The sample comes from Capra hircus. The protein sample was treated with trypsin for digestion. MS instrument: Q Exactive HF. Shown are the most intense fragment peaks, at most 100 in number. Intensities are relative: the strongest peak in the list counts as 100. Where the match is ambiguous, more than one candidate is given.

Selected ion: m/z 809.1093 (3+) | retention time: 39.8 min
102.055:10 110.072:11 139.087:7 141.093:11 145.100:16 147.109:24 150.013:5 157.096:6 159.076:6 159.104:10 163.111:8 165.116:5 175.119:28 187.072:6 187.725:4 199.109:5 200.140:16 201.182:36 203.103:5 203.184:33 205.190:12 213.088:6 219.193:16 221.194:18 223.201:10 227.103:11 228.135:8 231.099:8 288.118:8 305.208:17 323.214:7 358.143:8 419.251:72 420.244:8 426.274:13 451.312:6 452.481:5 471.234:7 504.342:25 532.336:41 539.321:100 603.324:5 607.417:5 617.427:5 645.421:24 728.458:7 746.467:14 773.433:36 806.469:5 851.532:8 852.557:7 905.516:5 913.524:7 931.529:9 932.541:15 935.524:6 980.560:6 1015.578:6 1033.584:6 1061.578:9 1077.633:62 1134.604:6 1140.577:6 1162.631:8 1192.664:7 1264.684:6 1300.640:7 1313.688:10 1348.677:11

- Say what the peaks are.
  102.055: immonium E; 159.076: internal TG; 175.119: y1; 187.072: internal GE; 199.109: internal PE-CO; 203.103: internal ET-CO; 213.088: internal DP; 227.103: internal PE; 231.099: internal ET; 288.118: internal TGE; 358.143: internal PEM; 419.251: b1; 426.274: y4++; 504.342: a2; 532.336: b2; 539.321: y6++; 607.417: y2; 617.427: a3; 645.421: b3; 728.458: b4-H2O; 746.467: b4; 806.469: internal EMIK[+304.2054]; 851.532: y4; 932.541: b6; 1015.578: b7-H2O; 1033.584: b7; 1077.633: y6; 1162.631: b8; 1192.664: y7; 1348.677: b10

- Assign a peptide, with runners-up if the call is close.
  [+304.2054]-NLLTGETEADPEMIK[+304.2054]R (prob. 99%)